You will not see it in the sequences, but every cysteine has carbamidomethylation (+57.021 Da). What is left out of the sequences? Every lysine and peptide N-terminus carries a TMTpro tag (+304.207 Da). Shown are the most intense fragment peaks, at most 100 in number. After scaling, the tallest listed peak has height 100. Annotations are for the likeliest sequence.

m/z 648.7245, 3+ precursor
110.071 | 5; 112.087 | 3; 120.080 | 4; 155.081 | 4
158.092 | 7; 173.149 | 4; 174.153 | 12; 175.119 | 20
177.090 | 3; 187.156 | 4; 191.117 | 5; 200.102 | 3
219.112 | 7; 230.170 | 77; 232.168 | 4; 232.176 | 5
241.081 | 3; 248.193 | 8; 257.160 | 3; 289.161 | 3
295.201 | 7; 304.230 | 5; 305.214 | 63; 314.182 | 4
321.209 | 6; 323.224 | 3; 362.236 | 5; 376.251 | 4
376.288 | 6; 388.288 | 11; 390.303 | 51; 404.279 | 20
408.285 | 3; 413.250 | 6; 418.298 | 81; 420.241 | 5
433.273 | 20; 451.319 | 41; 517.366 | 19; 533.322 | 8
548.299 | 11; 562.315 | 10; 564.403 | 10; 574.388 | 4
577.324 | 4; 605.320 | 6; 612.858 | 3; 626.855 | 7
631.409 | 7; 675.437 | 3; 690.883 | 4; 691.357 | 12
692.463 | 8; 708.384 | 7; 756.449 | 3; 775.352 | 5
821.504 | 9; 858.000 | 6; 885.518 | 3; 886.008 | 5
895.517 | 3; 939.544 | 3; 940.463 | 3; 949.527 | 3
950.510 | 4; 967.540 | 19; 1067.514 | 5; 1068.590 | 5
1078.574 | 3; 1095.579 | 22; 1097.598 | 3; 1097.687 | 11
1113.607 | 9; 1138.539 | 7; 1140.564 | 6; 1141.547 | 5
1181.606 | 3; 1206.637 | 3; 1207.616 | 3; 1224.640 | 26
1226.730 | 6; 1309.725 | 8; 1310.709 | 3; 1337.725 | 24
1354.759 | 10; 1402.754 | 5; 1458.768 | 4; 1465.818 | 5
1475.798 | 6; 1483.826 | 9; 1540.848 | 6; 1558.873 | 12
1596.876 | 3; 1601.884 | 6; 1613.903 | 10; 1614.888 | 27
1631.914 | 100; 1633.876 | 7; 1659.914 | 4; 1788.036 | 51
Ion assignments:
305.214 → cleaved tag
433.273 → b1
451.319 → y1
562.315 → b2
564.403 → y2
626.855 → b5²⁺
675.437 → y3-NH3
690.883 → b6²⁺
691.357 → b3
692.463 → y3
756.449 → y7²⁺
821.504 → y4
Leading candidate: QEEKEQIK
Confidence: highly likely
Modifications: only the fixed ones; Formula: C67[13C]21H149N15[15N]6O26; Precursor error: +0.4 ppm; Explained intensity: 17%; Backbone bonds with an ion: 7 of 7; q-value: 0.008

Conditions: Taxonomy: Mus musculus. Sample details: material: chondrocytes; extract: total protein (unenriched); fraction: 01. The peptides come from proteins digested with trypsin. Data were collected on Orbitrap Fusion Lumos.